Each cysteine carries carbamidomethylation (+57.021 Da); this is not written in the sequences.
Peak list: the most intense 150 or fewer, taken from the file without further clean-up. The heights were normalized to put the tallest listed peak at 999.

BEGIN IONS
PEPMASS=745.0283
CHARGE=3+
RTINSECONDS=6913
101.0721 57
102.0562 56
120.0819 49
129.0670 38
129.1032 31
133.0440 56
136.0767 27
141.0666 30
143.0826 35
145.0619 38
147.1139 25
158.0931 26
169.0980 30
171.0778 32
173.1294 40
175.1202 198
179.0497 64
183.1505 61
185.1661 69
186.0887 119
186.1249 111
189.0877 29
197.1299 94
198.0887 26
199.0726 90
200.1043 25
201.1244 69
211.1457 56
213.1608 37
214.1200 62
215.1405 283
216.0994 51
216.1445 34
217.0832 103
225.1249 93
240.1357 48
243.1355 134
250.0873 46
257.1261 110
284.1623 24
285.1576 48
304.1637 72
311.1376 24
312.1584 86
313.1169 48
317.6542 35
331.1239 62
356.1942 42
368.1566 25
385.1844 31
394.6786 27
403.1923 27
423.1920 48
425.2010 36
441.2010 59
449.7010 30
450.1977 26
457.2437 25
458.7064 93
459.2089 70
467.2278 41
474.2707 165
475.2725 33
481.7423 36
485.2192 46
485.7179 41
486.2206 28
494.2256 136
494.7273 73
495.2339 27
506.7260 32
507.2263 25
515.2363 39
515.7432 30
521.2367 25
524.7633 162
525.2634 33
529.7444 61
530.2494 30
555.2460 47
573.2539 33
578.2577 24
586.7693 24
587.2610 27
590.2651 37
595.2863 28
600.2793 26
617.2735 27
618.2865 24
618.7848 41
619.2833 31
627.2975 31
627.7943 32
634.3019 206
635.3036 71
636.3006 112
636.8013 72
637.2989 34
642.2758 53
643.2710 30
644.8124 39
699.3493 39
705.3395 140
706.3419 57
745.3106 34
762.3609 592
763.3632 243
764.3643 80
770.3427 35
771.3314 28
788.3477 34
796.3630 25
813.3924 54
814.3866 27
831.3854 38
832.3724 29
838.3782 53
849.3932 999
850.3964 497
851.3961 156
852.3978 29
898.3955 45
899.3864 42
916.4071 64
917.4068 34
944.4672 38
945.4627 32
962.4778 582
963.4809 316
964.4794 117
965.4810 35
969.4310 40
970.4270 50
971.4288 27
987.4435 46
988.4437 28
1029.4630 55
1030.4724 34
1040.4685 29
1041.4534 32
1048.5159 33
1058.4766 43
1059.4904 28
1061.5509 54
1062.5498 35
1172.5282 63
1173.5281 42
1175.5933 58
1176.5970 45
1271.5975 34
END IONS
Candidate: ELSENSQQAANVLSGACGLQ[Deamidated]R
Confidence: very high, 99%
PTMs: deamidation on Q20
Molecular formula: C89H149N29O36S
Monoisotopic mass: 2232.0441 Da
Mass error: +8.5 ppm
Explained intensity: 72%
Bond coverage: 16 of 20
Residues the ladder does not order: E1-L2, E4-N5, S6-Q7, G18-L19
Explained peaks: 101.0721 is imm. Q; 102.0562 is a1+; 129.0670 is internal GA; 133.0440 is imm. C(cam); 143.0826 is internal AA; 145.0619 is internal SG; 158.0931 is y1-NH3+; 173.1294 is internal LS-CO; 175.1202 is y1+; 185.1661 is internal VL-CO; 186.0887 is internal AN; 186.1249 is internal NV-CO; 189.0877 is internal SE-CO; 198.0887 is internal SQ-H2O; 199.0726 is internal SE-H2O; 200.1043 is internal QA; 201.1244 is internal LS; 213.1608 is internal VL; 214.1200 is internal NV; 215.1405 is a2+; 216.0994 is internal SQ; 216.1445 is a2+ M+1; 217.0832 is internal SE; 225.1249 is b2-H2O+; 243.1355 is b2+; 257.1261 is internal QQ; 285.1576 is internal ANV; 304.1637 is y2+; 312.1584 is b3-H2O+; 317.6542 is y5++; 356.1942 is internal AANV; 385.1844 is internal QAAN; 425.2010 is y8++; 441.2010 is b4-H2O+; 457.2437 is y4-NH3+; 474.2707 is y4+; 475.2725 is y4+ M+1; 481.7423 is y9++; 555.2460 is b5-H2O+; 573.2539 is b5+; 617.2735 is y5-NH3+; 634.3019 is y5+; 635.3036 is y18+++; 642.2758 is b6-H2O+; 705.3395 is y6+; 706.3419 is y6+ M+1; 762.3609 is y7+; 763.3632 is y7+ M+1; 764.3643 is y7+ M+2; 770.3427 is b7-H2O+; 788.3477 is b7+; 831.3854 is y8-H2O+; 832.3724 is y8-NH3+; 849.3932 is y8+; 850.3964 is y8+ M+1; 851.3961 is y8+ M+2; 852.3978 is y8+ M+3; 898.3955 is b8-H2O+; 899.3864 is b8-NH3+; 916.4071 is b8+; 917.4068 is b8+ M+1; 944.4672 is y9-H2O+; 945.4627 is y9-H2O+ M+1; 962.4778 is y9+; 963.4809 is y9+ M+1; 964.4794 is y9+ M+2; 965.4810 is y9+ M+3; 969.4310 is b9-H2O+; 987.4435 is b9+; 988.4437 is b9+ M+1; 1040.4685 is b10-H2O+; 1041.4534 is b10-NH3+; 1058.4766 is b10+; 1061.5509 is y10+; 1062.5498 is y10+ M+1; 1172.5282 is b11+; 1173.5281 is b11+ M+1; 1175.5933 is y11+; 1176.5970 is y11+ M+1; 1271.5975 is b12+

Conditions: Source species: Homo sapiens. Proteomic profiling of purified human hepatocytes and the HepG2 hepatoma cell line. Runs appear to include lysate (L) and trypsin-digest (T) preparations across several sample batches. Proteins were cut into peptides with trypsin. Fragmentation | HCD.